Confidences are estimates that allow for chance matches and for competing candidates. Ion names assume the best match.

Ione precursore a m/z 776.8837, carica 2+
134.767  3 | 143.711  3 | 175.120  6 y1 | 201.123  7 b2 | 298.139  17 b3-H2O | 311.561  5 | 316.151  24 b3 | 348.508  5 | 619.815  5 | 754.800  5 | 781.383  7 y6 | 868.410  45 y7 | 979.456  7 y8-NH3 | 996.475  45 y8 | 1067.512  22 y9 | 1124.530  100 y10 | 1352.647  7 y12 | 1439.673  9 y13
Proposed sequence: ISDLGAQSNYSELR (0.99)
Precursor mass error: -0.0 ppm; Intensity explained: 92%; Order not fixed by the main ion series: N9-L13

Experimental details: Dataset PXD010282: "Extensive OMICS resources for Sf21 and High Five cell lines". The study's record names Spodoptera frugiperda and Trichoplusia ni. The sample: strain: High Five; material: cells; extract: tryptic peptides, high pH reversed-phase prefractionated; method: MaxQuant Andromeda peak list, HCD FTMS. The protease here was trypsin. Multiply charged fragments may be listed at their singly charged m/z, since the data were charge-deconvoluted.